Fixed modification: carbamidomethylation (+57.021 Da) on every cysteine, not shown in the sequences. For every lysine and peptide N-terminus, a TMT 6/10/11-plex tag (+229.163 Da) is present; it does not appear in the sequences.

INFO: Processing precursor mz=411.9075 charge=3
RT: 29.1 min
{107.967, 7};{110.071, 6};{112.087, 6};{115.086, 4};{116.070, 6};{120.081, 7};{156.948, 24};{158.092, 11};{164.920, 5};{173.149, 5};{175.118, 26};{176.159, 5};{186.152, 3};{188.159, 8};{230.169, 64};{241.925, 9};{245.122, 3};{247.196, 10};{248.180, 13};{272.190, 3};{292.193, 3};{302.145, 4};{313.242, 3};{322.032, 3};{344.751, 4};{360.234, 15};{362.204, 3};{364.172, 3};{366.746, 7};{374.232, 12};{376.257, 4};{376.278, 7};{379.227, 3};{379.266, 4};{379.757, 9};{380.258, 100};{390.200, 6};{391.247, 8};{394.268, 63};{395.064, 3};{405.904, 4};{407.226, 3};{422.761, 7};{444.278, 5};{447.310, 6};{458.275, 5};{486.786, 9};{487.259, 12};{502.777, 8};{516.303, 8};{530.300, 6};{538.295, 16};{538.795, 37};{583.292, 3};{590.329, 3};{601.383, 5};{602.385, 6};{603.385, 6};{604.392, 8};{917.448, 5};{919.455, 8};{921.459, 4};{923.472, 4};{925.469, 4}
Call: CKPAGSR (firm)
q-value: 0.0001; Neutral mass: 1232.701 Da; Order not fixed by the main ion series: none
Fragment assignments:
- 175.118: y1
- 487.259: y5
- 390.200: b1
- 374.232: b2(2+)
- 422.761: b3(2+)
- 458.275: b4(2+)
- 486.786: b5(2+)
- 530.300: b6(2+)
- 158.092: y1-NH3
- 245.122: y2-NH3
- 302.145: y3-NH3
- 362.204: a1
- 405.904: parent-H2O(3+)
- 112.087: Imm-R-NH3
- 230.169: whole tag

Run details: Biological source: Mus musculus. Recorded for this sample: material: CD4+ T cell blasts; extract: streptavidin affinity purification; mixed: p110δ-AviTag vs control pull-down, unstimulated vs TCR-stimulated. Proteins were digested with trypsin. Acquisition details: instrument Q Exactive Plus, fragmentation HCD.